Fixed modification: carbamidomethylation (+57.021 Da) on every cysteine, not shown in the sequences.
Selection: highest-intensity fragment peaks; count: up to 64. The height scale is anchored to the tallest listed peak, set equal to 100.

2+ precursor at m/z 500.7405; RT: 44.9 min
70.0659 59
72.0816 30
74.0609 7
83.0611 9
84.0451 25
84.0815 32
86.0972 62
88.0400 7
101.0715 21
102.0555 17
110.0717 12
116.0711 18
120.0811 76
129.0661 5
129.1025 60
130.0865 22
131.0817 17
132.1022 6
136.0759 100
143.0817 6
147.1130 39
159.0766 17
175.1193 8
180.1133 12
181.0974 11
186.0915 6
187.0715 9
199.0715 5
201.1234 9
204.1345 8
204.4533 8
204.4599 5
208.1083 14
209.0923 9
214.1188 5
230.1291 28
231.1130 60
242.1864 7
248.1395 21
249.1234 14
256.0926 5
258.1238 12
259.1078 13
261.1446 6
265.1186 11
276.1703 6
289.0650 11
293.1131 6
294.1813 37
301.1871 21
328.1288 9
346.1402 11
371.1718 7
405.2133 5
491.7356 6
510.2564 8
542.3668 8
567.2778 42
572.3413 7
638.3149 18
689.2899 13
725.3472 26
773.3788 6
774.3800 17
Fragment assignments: y1 +K = 147.1130; y2 +F = 294.1813; y4 +SE = 510.2564; y5 +G = 567.2778; y6 +A = 638.3149; y7 +S = 725.3472; y1-H2O = 129.1025; y1-NH3 = 130.0865; y2-H2O = 276.1703; y3-H2O = 405.2133; b2-H2O = 258.1238; b2-NH3 = 259.1078; b3-NH3 = 346.1402; b7-H2O = 689.2899; a1 = 101.0715; a2 = 248.1395; precursor-H2O^2+ = 491.7356; imm. E-H2O = 84.0451; imm. K-NH3 = 84.0815; imm. E = 102.0555; imm. F = 120.0811
Assignment: QFSAGSEFK
Estimated probability: 99%
Competing matches: none in contention
Elemental formula: C45H65N11O15
Calculated monoisotopic mass: 999.4662 Da
Precursor error: +0.3 ppm
Intensity explained: 43%
Cleavages seen: 6 of 8
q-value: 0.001
Order not fixed by the main ion series: Q1-F2, S6-E7

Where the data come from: Proteolysis: trypsin. The instrument in this experiment was Q Exactive.